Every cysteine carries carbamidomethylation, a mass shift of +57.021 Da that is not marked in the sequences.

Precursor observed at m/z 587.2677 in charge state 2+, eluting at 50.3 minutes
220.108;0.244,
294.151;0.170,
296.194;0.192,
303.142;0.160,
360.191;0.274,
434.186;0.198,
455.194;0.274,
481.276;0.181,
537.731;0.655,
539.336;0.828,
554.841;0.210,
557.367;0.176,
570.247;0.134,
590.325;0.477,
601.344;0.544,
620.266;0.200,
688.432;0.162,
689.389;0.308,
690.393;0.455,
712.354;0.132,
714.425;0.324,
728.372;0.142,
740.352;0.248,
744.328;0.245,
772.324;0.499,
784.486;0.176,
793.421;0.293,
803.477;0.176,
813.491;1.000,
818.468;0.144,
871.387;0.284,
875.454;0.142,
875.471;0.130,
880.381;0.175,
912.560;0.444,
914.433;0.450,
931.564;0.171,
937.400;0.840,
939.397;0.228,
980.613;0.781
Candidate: VHGPYWMHF (confident, 99%)
Formula: C58H72N14O11S
Theoretical neutral mass: 1172.5226 Da
Share of listed intensity explained: 24%
Protein match: Tryptase alpha/beta-1 (TPSAB1, Q15661)
Protein's organism: Homo sapiens
Neutral mass: 1172.521 Da
Explained peaks:
y2 +HF 303.142
y3 +M 434.186
y4 +W 620.266
y6 +PY 880.381
y7 +G 937.400
y8++ +H 537.731
b3 +VHG 294.151
b6 +PYW 740.352
b7 +M 871.387
a6 712.354

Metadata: The sample was sourced from Homo sapiens. Sample details: material: esophagogastric junction tissue. The protease used was trypsin. MS used: autoflex.